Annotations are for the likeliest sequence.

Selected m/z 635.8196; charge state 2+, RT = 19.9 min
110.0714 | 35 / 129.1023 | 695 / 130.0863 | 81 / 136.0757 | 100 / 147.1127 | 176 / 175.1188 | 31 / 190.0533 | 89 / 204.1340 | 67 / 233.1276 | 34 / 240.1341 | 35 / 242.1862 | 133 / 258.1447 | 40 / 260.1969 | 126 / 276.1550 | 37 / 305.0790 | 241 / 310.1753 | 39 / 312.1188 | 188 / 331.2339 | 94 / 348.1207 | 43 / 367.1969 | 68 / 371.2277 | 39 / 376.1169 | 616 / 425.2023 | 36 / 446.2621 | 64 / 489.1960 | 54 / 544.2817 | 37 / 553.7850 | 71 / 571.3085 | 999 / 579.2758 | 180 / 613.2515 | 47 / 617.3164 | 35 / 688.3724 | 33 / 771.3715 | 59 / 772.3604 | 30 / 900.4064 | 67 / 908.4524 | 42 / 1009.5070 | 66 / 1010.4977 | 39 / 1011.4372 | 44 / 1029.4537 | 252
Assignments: y1 +K 147.1127, y2 +G 204.1340, y3 +Y 367.1969, y6 +FEQ 771.3715, y7 +E 900.4064, y8 +E 1029.4537, y9^2 +K 579.2758, b2 +LK 242.1862, b3 +E 371.2277, y1-H2O 129.1023, y1-NH3 130.0863, y8-H2O 1011.4372, imm(Y) 136.0757
Peptide candidates: {"LKEEFEQYGK": 0.99}
PTMs: none
Calculated monoisotopic mass: 1269.6241 Da
Matched intensity: 38%
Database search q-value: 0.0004
Protein match: RRM domain-containing protein (PSYICH_LOCUS1090, A0A9P0G2U8)
Residues: 358-367

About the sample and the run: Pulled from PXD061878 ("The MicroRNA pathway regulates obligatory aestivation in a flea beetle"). organism=Psylliodes chrysocephalus. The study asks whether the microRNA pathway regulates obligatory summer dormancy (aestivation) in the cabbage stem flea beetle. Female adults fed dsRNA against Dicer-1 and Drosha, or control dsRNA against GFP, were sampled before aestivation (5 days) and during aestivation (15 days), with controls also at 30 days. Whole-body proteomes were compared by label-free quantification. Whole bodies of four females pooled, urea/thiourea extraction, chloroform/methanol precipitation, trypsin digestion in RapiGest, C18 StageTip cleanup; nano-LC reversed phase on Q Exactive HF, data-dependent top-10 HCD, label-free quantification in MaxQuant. Sample conditions: material: whole body, adult females (pool of 4). For digestion, trypsin was used. The method of fragmentation was HCD.